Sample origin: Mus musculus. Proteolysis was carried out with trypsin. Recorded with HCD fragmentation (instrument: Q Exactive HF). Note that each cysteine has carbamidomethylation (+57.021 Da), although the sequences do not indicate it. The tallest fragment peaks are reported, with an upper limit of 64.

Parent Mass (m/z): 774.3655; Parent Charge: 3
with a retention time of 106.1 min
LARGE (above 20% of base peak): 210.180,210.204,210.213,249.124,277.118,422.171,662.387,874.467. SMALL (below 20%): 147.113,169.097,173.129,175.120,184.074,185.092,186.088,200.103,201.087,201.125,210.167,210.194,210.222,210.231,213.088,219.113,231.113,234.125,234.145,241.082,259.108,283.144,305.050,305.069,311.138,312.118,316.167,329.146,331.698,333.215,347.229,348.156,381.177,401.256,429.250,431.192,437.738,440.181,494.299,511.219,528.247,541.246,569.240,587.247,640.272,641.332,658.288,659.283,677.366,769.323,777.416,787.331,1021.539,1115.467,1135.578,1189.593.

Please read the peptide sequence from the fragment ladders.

Charge 3+ and m/z 774.3655 put the neutral mass of the precursor at 2320.075 Da.

Here is the y series, read from the C-terminus and starting from water plus a proton (19.018):
y1 147.113: +128.095 = K
y2 234.145: +87.032 = S
y3 347.229: +113.084 = L/I
y4 494.299: +147.070 = F
y6 662.387: +168.088 = a gap that fits A + P (order open)
y7 777.416: +115.029 = D
y8 874.467: +97.051 = P
y9 1021.539: +147.072 = F
y10 1135.578: +114.039 = N
Taking the last y ion from MH+ leaves 1185.50 = an unassigned stretch

The b series is read from the N-terminus and starts from a proton (1.007):
b2 277.118: +276.111 = a gap that fits E + F (order open)
b3 440.181: +163.063 = Y
b4 587.247: +147.066 = F
b5 658.288: +71.041 = A
b6 787.331: +129.043 = E
b? 1115.467: +328.136 = an unassigned stretch

The complement of y 1135.578 lies 71.04 from b 1115.467: A

Combined: [276.111]YFAE[328.136]ANFPD[168.088]FLSK. These steps give only the mass of each gap. L stands for leucine or isoleucine, which have the same mass.

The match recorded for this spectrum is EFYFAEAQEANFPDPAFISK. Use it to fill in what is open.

276.111 = EF (calculated 276.111)
328.136 = AQE (calculated 328.138)
168.088 = PA (calculated 168.090)
The whole peptide comes to 2320.069 Da, against 2320.075 measured.

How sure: confident, 99%
Labelled peaks: 147.113: y1, 234.145: y2, 347.229: y3, 494.299: y4, 662.387: y6, 331.698: y6^2, 777.416: y7, 874.467: y8, 437.738: y8^2, 1021.539: y9, 1135.578: y10, 277.118: b2, 440.181: b3, 587.247: b4, 658.288: b5, 787.331: b6, 1115.467: b9, 1189.593: y11-17, 259.108: b2-18, 422.171: b3-18, 569.240: b4-18, 640.272: b5-18, 769.323: b6-18, 249.124: a2, 169.097: internal PA, 173.129: internal IS-28, 185.092: internal PD-28, 186.088: internal AN, 200.103: internal AQ, 201.087: internal AE, 201.125: internal IS, 213.088: internal PD, 219.113: internal FA, 283.144: internal FY-28, 311.138: internal FY, 316.167: internal PAF, 329.146: internal EAQ, 348.156: internal FAE, 381.177: internal PDPA, 429.250: internal PAFI, 431.192: internal DPAF, 511.219: internal YFAE, 528.247: internal PDPAF, 641.332: internal PDPAFI